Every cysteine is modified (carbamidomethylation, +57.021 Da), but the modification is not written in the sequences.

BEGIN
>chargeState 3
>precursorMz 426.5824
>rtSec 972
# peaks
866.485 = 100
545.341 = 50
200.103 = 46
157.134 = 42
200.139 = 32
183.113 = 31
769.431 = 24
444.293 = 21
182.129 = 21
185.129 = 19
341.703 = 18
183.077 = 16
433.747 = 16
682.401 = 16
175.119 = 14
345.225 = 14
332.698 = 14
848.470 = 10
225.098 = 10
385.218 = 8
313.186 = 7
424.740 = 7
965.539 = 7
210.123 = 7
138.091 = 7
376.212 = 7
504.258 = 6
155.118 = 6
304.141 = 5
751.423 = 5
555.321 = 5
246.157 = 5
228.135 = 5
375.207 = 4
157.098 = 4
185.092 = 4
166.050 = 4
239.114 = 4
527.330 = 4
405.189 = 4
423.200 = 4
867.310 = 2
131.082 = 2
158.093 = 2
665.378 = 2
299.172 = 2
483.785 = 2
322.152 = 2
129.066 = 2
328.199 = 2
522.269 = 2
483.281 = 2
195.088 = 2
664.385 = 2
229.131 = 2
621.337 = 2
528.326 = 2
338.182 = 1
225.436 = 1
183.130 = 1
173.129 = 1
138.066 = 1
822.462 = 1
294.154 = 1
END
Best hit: LAQVPSHTVVAR - 0.99
Mods: none; Precursor error: +0.2 ppm; Intensity explained: 80%; Bonds covered: 10 of 11; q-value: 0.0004; From protein: Serotransferrin (TF, P02787); Position in protein: 262-273; Protein's organism: Homo sapiens; Precursor neutral mass: 1276.725 Da; Specificity: one end was not made by the enzyme
Peak annotations: 175.119 y(1); 246.157 y(2); 345.225 y(3); 444.293 y(4); 545.341 y(5); 682.401 y(6); 341.703 y(6)++; 769.431 y(7); 385.218 y(7)++; 866.485 y(8); 433.747 y(8)++; 483.281 y(9)++; 185.129 b(2); 313.186 b(3); 158.093 y(1)-NH3; 229.131 y(2)-NH3; 328.199 y(3)-NH3; 527.330 y(5)-H2O; 664.385 y(6)-H2O; 665.378 y(6)-NH3; 332.698 y(6)-H2O++; 751.423 y(7)-H2O; 376.212 y(7)-H2O++; 848.470 y(8)-H2O; 424.740 y(8)-H2O++; 157.134 a(2); 157.098 internal PS-CO; 185.092 internal PS; 200.103 internal AQ; 200.139 internal QV-CO; 225.098 internal SH; 228.135 internal QV; 239.114 internal HT; 299.172 internal AQV; 304.141 internal PSH-H2O; 322.152 internal PSH; 338.182 internal HTV; 423.200 internal PSHT; 522.269 internal PSHTV; 621.337 internal PSHTVV; 483.785 y(9)++ isotope

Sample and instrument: This sample is of Homo sapiens origin. Experimental condition: material: serum; clinical group: HLA-conferred type 1 diabetes risk. Protein cleavage by trypsin. Spectra from Q Exactive HF, fragmentation method HCD.